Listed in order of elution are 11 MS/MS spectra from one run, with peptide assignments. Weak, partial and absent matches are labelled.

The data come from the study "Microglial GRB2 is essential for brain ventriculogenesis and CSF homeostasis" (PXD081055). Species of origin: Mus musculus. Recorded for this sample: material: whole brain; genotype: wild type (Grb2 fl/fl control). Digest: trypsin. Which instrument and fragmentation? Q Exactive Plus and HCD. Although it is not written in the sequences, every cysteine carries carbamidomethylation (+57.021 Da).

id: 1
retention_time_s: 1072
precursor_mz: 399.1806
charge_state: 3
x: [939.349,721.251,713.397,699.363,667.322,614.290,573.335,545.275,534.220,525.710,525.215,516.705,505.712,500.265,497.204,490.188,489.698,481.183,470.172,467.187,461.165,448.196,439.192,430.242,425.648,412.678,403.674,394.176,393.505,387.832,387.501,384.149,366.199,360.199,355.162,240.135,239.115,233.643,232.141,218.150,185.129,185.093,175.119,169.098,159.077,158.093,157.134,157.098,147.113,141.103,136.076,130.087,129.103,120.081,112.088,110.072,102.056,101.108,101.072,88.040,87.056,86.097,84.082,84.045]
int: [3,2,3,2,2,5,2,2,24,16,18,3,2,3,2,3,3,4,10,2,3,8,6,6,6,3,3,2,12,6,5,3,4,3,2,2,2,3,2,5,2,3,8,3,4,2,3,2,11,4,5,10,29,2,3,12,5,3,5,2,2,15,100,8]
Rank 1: KGDAPAAEAEAK and a calcium ion in place of two protons (+37.947 Da), position not fixed by the fragments
Estimated probability: 0.90
Measured neutral mass: 1194.520 Da
Ion assignments:
m/z 84.082: immonium K-NH3
m/z 129.103: y1-H2O
m/z 534.220: y11++
m/z 525.215: b11++
m/z 525.710: y11-NH3++
m/z 393.505: p-NH3+++
m/z 147.113: y1
m/z 130.087: y1-NH3
m/z 448.196: y9++
m/z 84.045: immonium E-H2O
m/z 439.192: y9-H2O++
m/z 218.150: y2
m/z 102.056: immonium E
m/z 481.183: b10-NH3++
m/z 169.098: b2-NH3
m/z 516.705: b11-NH3++
m/z 489.698: b10++
m/z 412.678: y8++
m/z 101.108: a1
m/z 403.674: y8-H2O++
m/z 505.712: y10++
m/z 88.040: immonium D
m/z 355.162: b4-NH3
m/z 240.135: int APA

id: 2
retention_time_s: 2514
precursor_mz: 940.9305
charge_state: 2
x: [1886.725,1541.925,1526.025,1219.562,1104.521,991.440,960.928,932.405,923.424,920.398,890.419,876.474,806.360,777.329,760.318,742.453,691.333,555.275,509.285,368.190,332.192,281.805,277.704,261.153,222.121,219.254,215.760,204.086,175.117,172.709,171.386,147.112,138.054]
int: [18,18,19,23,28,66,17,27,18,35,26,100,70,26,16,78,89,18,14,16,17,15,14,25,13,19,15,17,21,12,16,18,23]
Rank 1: KQEEFDIANN[Deamidated]GSSQANK
Estimated probability: 0.98
Formula: C77H121N23O32
Calculated monoisotopic mass: 1879.8548 Da
Intensity explained: 51%
Measured neutral mass: 1879.846 Da
Ion assignments:
m/z 691.333: y7
m/z 806.360: y8
m/z 991.440: y10
m/z 920.398: y9
m/z 1104.521: y11
m/z 932.405: p-NH3++
m/z 777.329: b6
m/z 890.419: b7
m/z 261.153: y2
m/z 1219.562: y12
m/z 147.112: y1
m/z 332.192: y3
m/z 368.190: b3-H2O
m/z 760.318: b6-NH3

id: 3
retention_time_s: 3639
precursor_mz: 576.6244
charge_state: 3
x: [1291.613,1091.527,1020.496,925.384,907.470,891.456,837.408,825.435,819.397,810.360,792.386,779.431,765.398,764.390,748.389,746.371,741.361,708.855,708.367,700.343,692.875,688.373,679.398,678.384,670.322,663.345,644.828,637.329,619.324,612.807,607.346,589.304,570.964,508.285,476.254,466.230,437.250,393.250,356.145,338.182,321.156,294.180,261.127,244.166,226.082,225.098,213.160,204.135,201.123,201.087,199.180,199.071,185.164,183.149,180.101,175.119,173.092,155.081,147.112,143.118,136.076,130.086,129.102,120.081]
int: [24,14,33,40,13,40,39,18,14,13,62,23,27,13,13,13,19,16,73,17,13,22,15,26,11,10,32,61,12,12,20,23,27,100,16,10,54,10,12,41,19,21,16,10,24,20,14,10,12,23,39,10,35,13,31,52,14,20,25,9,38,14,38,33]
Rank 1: VLSHPEEVEAEAVYR
Estimated probability: 0.99
Formula: C76H118N20O26
Calculated monoisotopic mass: 1726.8526 Da
Intensity explained: 52%
Measured neutral mass: 1726.851 Da
Ion assignments:
m/z 508.285: y4
m/z 708.367: y6
m/z 792.386: b7
m/z 637.329: y5
m/z 437.250: b4
m/z 175.119: y1
m/z 338.182: y2
m/z 891.456: b8
m/z 837.408: y7
m/z 136.076: immonium Y
m/z 185.164: a2
m/z 1020.496: b9
m/z 1291.613: b12
m/z 201.087: int EA
m/z 225.098: int SH
m/z 321.156: y2-NH3
m/z 213.160: b2
m/z 173.092: int EA-CO
m/z 819.397: y7-H2O
m/z 1091.527: b10
m/z 764.390: a7
m/z 201.123: int LS
m/z 356.145: int PEE
m/z 619.324: y5-H2O
m/z 663.345: b6

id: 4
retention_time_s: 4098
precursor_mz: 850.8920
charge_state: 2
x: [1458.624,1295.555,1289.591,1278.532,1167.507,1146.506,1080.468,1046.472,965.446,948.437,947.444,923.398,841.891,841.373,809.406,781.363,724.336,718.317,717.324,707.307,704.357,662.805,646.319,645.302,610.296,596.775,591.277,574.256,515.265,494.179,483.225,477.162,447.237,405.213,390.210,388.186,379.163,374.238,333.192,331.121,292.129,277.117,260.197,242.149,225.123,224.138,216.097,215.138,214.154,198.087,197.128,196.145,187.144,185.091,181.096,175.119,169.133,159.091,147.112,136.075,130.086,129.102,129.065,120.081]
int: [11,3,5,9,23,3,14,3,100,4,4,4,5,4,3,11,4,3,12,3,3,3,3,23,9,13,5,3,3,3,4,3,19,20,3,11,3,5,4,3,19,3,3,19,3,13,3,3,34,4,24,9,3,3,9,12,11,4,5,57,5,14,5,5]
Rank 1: QLM[Oxidation]ERTQSSSMETR picked at isotope +1
Estimated probability: 0.15
Lower-ranked matches: QLMERTQSSSM[Oxidation]ETR picked at isotope +1, 0.10
Same sequence; the site is what is uncertain.
Measured neutral mass: 1699.769 Da (M+1 peak)
Ion assignments (best match):
m/z 214.154: a2
m/z 405.213: y3
m/z 242.149: b2
m/z 224.138: b2-H2O
m/z 175.119: y1
m/z 1458.624: y12
m/z 388.186: y3-NH3
m/z 1278.532: b11-NH3
m/z 841.373: p-H2O++
m/z 225.123: b2-NH3
m/z 1146.506: b10-H2O
m/z 1295.555: b11
m/z 574.256: b10-NH3++

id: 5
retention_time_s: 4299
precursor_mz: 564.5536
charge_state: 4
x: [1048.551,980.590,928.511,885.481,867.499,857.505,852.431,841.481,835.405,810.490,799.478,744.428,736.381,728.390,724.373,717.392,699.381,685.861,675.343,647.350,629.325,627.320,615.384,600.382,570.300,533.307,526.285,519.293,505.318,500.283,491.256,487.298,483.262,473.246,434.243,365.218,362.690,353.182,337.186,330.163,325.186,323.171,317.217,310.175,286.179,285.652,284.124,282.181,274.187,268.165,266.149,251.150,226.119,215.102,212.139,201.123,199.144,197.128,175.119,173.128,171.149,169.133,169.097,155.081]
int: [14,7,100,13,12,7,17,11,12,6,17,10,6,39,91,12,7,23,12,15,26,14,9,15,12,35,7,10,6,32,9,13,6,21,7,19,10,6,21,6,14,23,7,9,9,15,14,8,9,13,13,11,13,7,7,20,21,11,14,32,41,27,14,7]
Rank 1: PAPAPVPSPAPPQPVQPGPPGGSR
Estimated probability: 0.99
Formula: C102H159N29O29
Calculated monoisotopic mass: 2254.1859 Da
Intensity explained: 43%
Measured neutral mass: 2254.185 Da
Ion assignments:
m/z 724.373: y8
m/z 533.307: b6
m/z 685.861: y14++
m/z 323.171: int PPQ
m/z 337.186: b4
m/z 473.246: y5
m/z 365.218: int PAPV
m/z 852.431: y9
m/z 285.652: y6++
m/z 647.350: int PPQPVQ
m/z 169.097: b2
m/z 175.119: y1
m/z 325.186: int QPV
m/z 1048.551: y11
m/z 627.320: y7
m/z 268.165: int APV
m/z 266.149: b3
m/z 885.481: b10
m/z 717.392: b8
m/z 835.405: y9-NH3
m/z 570.300: y6
m/z 362.690: y8++
m/z 519.293: int PPQPV
m/z 699.381: b8-H2O
m/z 434.243: b5
m/z 353.182: int PSPA

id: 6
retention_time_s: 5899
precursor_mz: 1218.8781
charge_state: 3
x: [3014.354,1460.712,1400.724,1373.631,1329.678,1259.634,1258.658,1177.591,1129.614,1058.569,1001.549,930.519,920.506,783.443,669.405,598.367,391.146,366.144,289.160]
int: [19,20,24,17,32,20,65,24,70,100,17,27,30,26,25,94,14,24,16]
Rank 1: GVNFAEEPM[Oxidation]RSDSENGEEEEAAEAGAFNAPVINR picked at isotope +2
Estimated probability: 0.80
Lower-ranked matches: GVNFAEEPM[Oxidation]RSDSEN[Deamidated]GEEEEAAEAGAFNAPVINR picked at isotope +1, 0.05
The extra dalton could be deamidation or an isotope peak.
Measured neutral mass: 3653.612 Da (M+2 peak)
Ion assignments (best match):
m/z 1058.569: y10
m/z 598.367: y5
m/z 1129.614: y11
m/z 1258.658: y12
m/z 1329.678: y13
m/z 930.519: y8
m/z 783.443: y7
m/z 669.405: y6
m/z 1400.724: y14
m/z 1001.549: y9
m/z 289.160: y2

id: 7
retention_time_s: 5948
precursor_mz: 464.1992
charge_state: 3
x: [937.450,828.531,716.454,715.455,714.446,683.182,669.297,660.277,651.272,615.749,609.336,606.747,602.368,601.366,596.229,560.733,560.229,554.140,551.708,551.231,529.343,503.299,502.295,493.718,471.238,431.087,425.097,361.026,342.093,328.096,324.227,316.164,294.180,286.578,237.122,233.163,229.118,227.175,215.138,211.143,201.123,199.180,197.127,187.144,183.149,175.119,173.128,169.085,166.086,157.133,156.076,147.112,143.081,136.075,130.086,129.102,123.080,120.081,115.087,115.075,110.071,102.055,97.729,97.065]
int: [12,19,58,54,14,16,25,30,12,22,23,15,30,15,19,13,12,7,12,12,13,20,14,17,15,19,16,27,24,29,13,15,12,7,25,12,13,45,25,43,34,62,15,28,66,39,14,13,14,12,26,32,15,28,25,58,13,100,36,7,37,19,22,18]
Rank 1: AAEDEEVPAFFK plus a calcium ion in place of two protons (+37.947 Da), site not determined
Estimated probability: 0.90
Measured neutral mass: 1389.576 Da
Ion assignments:
m/z 120.081: immonium F
m/z 129.102: y1-H2O
m/z 115.087: a2
m/z 147.112: y1
m/z 660.277: y11++
m/z 130.086: y1-NH3
m/z 609.336: y5
m/z 615.749: y10-H2O++
m/z 102.055: immonium E
m/z 683.182: b6
m/z 425.097: b4
m/z 316.164: int PAF
m/z 143.081: b2
m/z 651.272: y11-H2O++
m/z 294.180: y2
m/z 551.231: y9-H2O++
m/z 554.140: b5

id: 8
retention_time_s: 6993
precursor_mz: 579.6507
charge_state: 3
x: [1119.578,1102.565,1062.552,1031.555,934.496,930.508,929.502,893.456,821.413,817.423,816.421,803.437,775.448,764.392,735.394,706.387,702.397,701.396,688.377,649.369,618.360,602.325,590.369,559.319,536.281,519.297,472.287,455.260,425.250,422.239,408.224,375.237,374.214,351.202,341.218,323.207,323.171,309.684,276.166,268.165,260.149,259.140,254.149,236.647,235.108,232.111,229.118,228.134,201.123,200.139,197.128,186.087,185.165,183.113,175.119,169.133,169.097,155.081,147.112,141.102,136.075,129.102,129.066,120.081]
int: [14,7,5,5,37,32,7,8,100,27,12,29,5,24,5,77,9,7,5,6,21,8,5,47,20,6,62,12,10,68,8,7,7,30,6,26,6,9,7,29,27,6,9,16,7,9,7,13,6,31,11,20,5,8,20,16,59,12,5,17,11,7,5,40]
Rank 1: PAVPGPVGQLDFSPVTR
Estimated probability: 0.99
Formula: C79H125N21O23
Calculated monoisotopic mass: 1735.9257 Da
Intensity explained: 74%
Measured neutral mass: 1735.930 Da
Ion assignments:
m/z 821.413: y7
m/z 706.387: y6
m/z 422.239: b5
m/z 472.287: y4
m/z 169.097: b2
m/z 559.319: y5
m/z 120.081: immonium F
m/z 934.496: y8
m/z 351.202: int VPGP
m/z 268.165: b3
m/z 803.437: b9
m/z 618.360: b7
m/z 175.119: y1
m/z 536.281: int PGPVGQ
m/z 186.087: int GQ
m/z 141.102: a2
m/z 169.133: int VP-CO
m/z 236.647: y4++
m/z 1119.578: y10
m/z 228.134: y4-NH3++
m/z 155.081: int PG
m/z 455.260: y4-NH3
m/z 197.128: int VP
m/z 254.149: int VPG
m/z 408.224: int PGPVG
m/z 183.113: int VT-H2O
m/z 229.118: int LD
m/z 235.108: int FS
m/z 375.237: y3
m/z 276.166: y2
m/z 259.140: y2-NH3
m/z 201.123: int VT
m/z 519.297: b6
m/z 775.448: a9
m/z 590.369: a7
m/z 1062.552: y9
m/z 735.394: y14++
m/z 1031.555: b11
m/z 688.377: y6-H2O

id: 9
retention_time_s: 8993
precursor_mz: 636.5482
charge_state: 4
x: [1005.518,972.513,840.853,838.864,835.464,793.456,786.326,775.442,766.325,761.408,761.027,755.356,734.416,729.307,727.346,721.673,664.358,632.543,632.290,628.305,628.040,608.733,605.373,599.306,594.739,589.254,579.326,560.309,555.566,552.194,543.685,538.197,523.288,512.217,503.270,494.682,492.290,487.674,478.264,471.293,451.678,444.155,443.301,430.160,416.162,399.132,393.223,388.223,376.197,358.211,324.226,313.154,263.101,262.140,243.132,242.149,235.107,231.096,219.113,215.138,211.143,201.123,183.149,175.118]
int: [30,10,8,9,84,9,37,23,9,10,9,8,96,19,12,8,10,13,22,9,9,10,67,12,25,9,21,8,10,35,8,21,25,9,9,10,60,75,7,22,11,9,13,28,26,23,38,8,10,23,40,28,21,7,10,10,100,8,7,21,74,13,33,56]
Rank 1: DFTSEQIDEILQNHTEIVFAR + a calcium ion in place of two protons (+37.947 Da) (site open)
Estimated probability: 0.90
Measured neutral mass: 2542.164 Da
Ion assignments:
m/z 235.107: a2
m/z 734.416: y6
m/z 835.464: y7
m/z 605.373: y5
m/z 492.290: y4
m/z 175.118: y1
m/z 393.223: y3
m/z 632.290: p-NH3++++
m/z 263.101: b2
m/z 215.138: int EI-CO
m/z 632.543: p-NH3++++ isotope
m/z 727.346: y18+++
m/z 599.306: y10-NH3++
m/z 243.132: int EI
m/z 376.197: y3-NH3
m/z 242.149: int QI
m/z 664.358: y11++
m/z 972.513: y8
m/z 761.027: y19+++
m/z 231.096: int TE
m/z 219.113: int FA

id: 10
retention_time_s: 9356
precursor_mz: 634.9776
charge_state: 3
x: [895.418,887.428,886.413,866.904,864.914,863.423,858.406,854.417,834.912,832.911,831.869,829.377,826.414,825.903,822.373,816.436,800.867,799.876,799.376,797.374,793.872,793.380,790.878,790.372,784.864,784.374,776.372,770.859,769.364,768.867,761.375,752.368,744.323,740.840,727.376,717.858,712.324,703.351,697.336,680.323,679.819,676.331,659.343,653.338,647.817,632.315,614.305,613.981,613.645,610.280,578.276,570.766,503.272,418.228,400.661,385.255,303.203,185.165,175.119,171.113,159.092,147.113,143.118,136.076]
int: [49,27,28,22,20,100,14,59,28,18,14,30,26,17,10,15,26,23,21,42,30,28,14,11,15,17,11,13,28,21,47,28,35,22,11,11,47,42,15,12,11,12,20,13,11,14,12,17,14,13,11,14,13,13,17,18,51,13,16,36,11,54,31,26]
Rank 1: LGFSEVELVQM[Oxidation]VVDGVK + a calcium ion in place of two protons (+37.947 Da) (site open)
Estimated probability: 0.25
Measured neutral mass: 1901.911 Da
Ion assignments:
m/z 863.423: y16-CH4SO++
m/z 147.113: y1
m/z 303.203: y3
m/z 895.418: y16++
m/z 761.375: y14-CH4SO++
m/z 171.113: b2
m/z 143.118: a2
m/z 886.413: y16-H2O++
m/z 834.912: y15-CH4SO++
m/z 793.380: y14++
m/z 866.904: y15++
m/z 784.374: y14-H2O++
m/z 613.981: p-CH4SO+++ isotope
m/z 784.864: y14-NH3++
m/z 858.406: y15-NH3++
m/z 613.645: p-CH4SO+++
m/z 418.228: y4
m/z 676.331: y12-H2O++
m/z 578.276: y15+++

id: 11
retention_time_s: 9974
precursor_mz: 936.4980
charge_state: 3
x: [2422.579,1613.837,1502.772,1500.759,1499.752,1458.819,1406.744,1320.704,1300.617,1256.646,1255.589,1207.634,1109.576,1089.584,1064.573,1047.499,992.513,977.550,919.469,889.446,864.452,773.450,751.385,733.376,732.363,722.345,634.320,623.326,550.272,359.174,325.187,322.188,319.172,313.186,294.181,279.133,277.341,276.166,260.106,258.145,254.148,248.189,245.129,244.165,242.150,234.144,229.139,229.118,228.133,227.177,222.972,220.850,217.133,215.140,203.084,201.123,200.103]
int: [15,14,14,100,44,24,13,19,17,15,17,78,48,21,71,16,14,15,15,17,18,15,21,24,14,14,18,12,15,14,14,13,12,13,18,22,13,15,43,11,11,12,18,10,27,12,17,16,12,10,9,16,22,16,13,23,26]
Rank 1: AQIQTVIDANM[Oxidation]FPALISILQTAEFR picked at isotope +1
Estimated probability: 0.85
Formula: C126H204N32O38S
Calculated monoisotopic mass: 2805.4735 Da
Intensity explained: 20%
Measured neutral mass: 2806.472 Da (M+1 peak)
Ion assignments:
m/z 1064.573: y9
m/z 200.103: b2
m/z 1458.819: y13
m/z 733.376: y6-H2O
m/z 751.385: y6
m/z 864.452: y7
m/z 977.550: y8
m/z 322.188: y2
m/z 313.186: b3
m/z 623.326: y5